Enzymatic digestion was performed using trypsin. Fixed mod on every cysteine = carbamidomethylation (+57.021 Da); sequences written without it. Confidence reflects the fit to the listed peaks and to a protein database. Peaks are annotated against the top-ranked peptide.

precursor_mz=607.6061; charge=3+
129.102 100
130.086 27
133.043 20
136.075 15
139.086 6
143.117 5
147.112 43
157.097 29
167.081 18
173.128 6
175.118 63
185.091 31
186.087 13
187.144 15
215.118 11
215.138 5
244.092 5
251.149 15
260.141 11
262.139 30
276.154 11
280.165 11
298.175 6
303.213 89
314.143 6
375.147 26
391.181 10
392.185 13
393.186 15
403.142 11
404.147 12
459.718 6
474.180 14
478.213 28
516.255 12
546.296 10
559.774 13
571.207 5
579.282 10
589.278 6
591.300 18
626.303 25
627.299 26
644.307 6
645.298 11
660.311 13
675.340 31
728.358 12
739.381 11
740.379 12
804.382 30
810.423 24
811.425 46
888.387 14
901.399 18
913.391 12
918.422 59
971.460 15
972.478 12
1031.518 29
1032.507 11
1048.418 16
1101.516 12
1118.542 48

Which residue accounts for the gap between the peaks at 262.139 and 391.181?
The match is glutamate (E): gap 129.042, residue mass 129.043.

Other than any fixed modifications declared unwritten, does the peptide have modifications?
Yes, report oxidation on M2.

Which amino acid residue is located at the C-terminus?
That is lysine (K).

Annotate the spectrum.
147.11 y1 +K | 262.14 y2 +D | 391.18 y3 +E | 478.21 y4 +S | 591.30 y5 +L | 728.36 y6 +H | 888.39 y7 +C | 1048.42 y8 +C | 589.28 b6 | 660.31 b7 +A | 129.10 y1-H2O | 130.09 y1-NH3 | 133.04 Imm-C(cam)

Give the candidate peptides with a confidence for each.
KM[+15.9949]ANAGAICCHLSEDK
Conf.: very high

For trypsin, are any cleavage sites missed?
1, located after K1.